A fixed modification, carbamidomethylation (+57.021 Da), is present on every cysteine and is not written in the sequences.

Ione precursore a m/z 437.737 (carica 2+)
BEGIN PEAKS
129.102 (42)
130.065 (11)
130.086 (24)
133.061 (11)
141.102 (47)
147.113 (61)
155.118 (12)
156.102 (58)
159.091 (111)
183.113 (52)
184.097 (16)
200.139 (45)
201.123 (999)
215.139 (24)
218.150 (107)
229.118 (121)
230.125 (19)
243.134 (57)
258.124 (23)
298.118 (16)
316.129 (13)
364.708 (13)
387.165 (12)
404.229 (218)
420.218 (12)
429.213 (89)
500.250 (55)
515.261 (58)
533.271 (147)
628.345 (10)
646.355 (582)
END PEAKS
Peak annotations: [(129.102, "y1-H2O"), (130.086, "y1-NH3"), (147.113, "y1"), (159.091, "immonium W"), (200.139, "y2-H2O"), (201.123, "a2"), (215.139, "LE-CO internal"), (218.150, "y2"), (229.118, "b2"), (243.134, "LE internal"), (258.124, "WA internal"), (298.118, "EW-H2O internal"), (316.129, "EW internal"), (387.165, "EWA internal"), (404.229, "y3"), (429.213, "LEW internal"), (500.250, "LEWA internal"), (515.261, "y4-H2O"), (533.271, "y4"), (628.345, "y5-H2O"), (646.355, "y5")]
Proposed peptide: N[Deamidated]ILEWAK 0.99
Formula: C41H63N9O12; Explained intensity: 92%; Protein: RWD domain-containing protein 2B (RWDD2B, P57060); Residues: 205-211; Species: Homo sapiens; Neutral mass: 873.459 Da

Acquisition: Sampled organism(s): Homo sapiens. Proteolysis: trypsin. Fragmentation: HCD.